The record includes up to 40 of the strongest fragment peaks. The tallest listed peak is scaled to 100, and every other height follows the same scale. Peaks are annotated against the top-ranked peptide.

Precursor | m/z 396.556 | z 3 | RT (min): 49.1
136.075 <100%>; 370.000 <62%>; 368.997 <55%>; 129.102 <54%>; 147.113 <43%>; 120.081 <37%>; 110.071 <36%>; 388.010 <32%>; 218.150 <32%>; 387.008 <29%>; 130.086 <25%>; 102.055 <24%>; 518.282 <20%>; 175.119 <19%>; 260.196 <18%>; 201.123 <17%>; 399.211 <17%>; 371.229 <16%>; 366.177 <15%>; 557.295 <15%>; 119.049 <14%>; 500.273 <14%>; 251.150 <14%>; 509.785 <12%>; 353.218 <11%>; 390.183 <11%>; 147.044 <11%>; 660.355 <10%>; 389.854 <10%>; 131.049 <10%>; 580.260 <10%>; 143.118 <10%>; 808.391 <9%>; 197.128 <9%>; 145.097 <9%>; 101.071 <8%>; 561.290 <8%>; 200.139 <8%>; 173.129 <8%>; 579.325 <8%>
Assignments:
y1	147.113
y2	260.196
y4	518.282
b3	371.229
b5	557.295
y1-H2O	129.102
y1-NH3	130.086
y4-H2O	500.273
b3-H2O	353.218
imm(E)	102.055
First choice: KLEGELEELK (prob. 99%)
Modifications: none; Formula: C52H90N12O19; Monoisotopic mass: 1186.6445 Da; Cleavages seen: 5 of 9; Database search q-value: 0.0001; From protein: Myosin-14 (MYH14, Q7Z406); Residues: 1638-1647; Organism: Homo sapiens; Measured neutral mass: 1186.646 Da; Residues whose order the peaks leave open: K1-E3, G4-E5

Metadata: Source organism: Homo sapiens. The protein sample was treated with trypsin for digestion. Fragmentation by HCD; spectra measured on Q Exactive HF.